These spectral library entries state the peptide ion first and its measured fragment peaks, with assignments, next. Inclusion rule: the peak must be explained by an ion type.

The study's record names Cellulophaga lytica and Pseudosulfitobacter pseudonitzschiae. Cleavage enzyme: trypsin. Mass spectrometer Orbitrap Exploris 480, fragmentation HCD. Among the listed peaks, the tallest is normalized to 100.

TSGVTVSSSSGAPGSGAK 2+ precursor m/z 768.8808
129.102 -> 13 (y1-H2O); 189.087 -> 4 (b2); 201.123 -> 5 (y2-NH3); 228.097 -> 11 (b3-H2O); 244.130 -> 4 (internal-SGV); 246.107 -> 15 (b3)
258.144 -> 4 (y3-NH3); 317.180 -> 17 (a4); 327.164 -> 9 (b4-H2O); 345.176 -> 18 (b4); 428.211 -> 15 (b5-H2O); 446.224 -> 9 (b5)
516.276 -> 61 (y6); 527.275 -> 12 (b6-H2O); 545.290 -> 9 (b6); 587.315 -> 6 (y7); 644.328 -> 10 (y8); 731.361 -> 12 (y9)
818.406 -> 20 (y10); 905.438 -> 27 (y11); 974.442 -> 6 (y12-H2O); 992.466 -> 100 (y12); 1091.530 -> 31 (y13); 1192.579 -> 49 (y14)
Certainty: secure

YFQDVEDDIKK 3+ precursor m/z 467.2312
101.071 -> 8 (immonium Q); 102.055 -> 13 (immonium E); 120.081 -> 44 (immonium F); 129.102 -> 26 (y1-H2O); 130.086 -> 6 (y1-NH3); 136.076 -> 100 (immonium Y)
147.113 -> 10 (y1); 244.094 -> 9 (internal-QD); 257.199 -> 3 (y2-H2O); 275.208 -> 14 (y2); 276.134 -> 8 (internal-FQ); 283.145 -> 45 (a2)
311.139 -> 10 (b2); 343.163 -> 3 (internal-QDV); 360.104 -> 5 (internal-EDD); 365.192 -> 7 (y6-H2O++); 388.293 -> 10 (y3); 391.160 -> 8 (internal-FQD)
423.731 -> 6 (y7++); 439.198 -> 3 (b3); 481.245 -> 5 (y8++); 503.319 -> 10 (y4); 536.270 -> 21 (y9-H2O++); 536.763 -> 34 (y9-NH3++)
545.279 -> 5 (y9++); 554.226 -> 12 (b4); 618.347 -> 23 (y5); 618.810 -> 10 (y10++); 729.375 -> 9 (y6-H2O); 747.390 -> 29 (y6)
846.457 -> 10 (y7); 961.485 -> 27 (y8); 1072.514 -> 4 (y9-NH3)
Certainty: secure

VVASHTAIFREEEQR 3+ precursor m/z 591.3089
110.071 -> 3 (immonium H); 143.118 -> 1 (internal-VA-CO); 171.113 -> 1 (internal-VA); 171.149 -> 37 (a2); 175.119 -> 3 (y1); 199.144 -> 18 (b2)
225.098 -> 2 (internal-SH); 270.181 -> 3 (b3); 296.135 -> 1 (internal-ASH); 303.178 -> 10 (y2); 397.183 -> 1 (internal-ASHT); 432.219 -> 2 (y3)
497.241 -> 1 (y7++); 501.583 -> 8 (y12+++); 525.262 -> 18 (y13+++); 553.782 -> 2 (y8++); 558.285 -> 16 (y14+++); 561.265 -> 1 (y4)
585.304 -> 2 (parent-H2O+++); 585.636 -> 3 (parent-NH3+++); 589.302 -> 8 (y9++); 630.818 -> 1 (y10-H2O++); 639.826 -> 21 (y10++); 690.309 -> 1 (y5)
699.352 -> 1 (y11-H2O++); 699.840 -> 2 (y11-NH3++); 708.356 -> 16 (y11++); 735.370 -> 2 (b13++); 742.871 -> 2 (y12-H2O++); 743.363 -> 2 (y12-NH3++)
751.872 -> 28 (y12++); 778.385 -> 6 (y13-H2O++); 778.882 -> 8 (y13-NH3++); 787.390 -> 100 (y13++); 828.416 -> 1 (y14-NH3++); 836.924 -> 12 (y14++)
976.450 -> 2 (y7-NH3); 1261.618 -> 1 (y10-NH3)
Certainty: secure

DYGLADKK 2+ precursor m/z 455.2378
129.102 -> 34 (y1-H2O); 130.086 -> 9 (y1-NH3); 136.076 -> 17 (immonium Y); 143.118 -> 3 (internal-GL-CO); 147.113 -> 15 (y1); 171.113 -> 3 (internal-GL)
216.135 -> 3 (internal-DK-CO); 244.129 -> 7 (internal-DK); 251.103 -> 100 (a2); 257.196 -> 3 (y2-H2O); 275.208 -> 20 (y2); 279.098 -> 15 (b2)
315.166 -> 3 (internal-ADK); 316.191 -> 2 (y6++); 336.119 -> 15 (b3); 357.178 -> 5 (internal-GLAD); 390.237 -> 7 (y3); 397.726 -> 13 (y7++)
446.235 -> 18 (parent-H2O++); 446.728 -> 8 (parent-NH3++); 461.272 -> 19 (y4); 574.358 -> 10 (y5); 613.366 -> 4 (y6-H2O); 631.378 -> 90 (y6)
763.365 -> 4 (b7)
Certainty: secure

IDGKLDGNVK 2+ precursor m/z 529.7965
129.102 -> 100 (y1-H2O); 130.087 -> 26 (y1-NH3); 147.113 -> 62 (y1); 186.124 -> 27 (internal-GK); 201.123 -> 22 (a2); 228.170 -> 7 (y2-H2O)
229.123 -> 15 (b2); 246.182 -> 42 (y2); 301.152 -> 7 (internal-DGK); 342.213 -> 13 (y3-H2O); 387.231 -> 9 (y7++); 414.236 -> 7 (b4)
415.740 -> 89 (y8++); 417.246 -> 29 (y4); 464.744 -> 7 (y9-NH3++); 473.254 -> 97 (y9++); 520.792 -> 25 (parent-H2O++); 527.321 -> 8 (b5)
532.273 -> 32 (y5); 645.357 -> 88 (y6); 773.460 -> 8 (y7); 813.421 -> 9 (b8); 830.475 -> 44 (y8); 912.488 -> 9 (b9)
928.479 -> 6 (y9-NH3); 945.499 -> 46 (y9)
Certainty: secure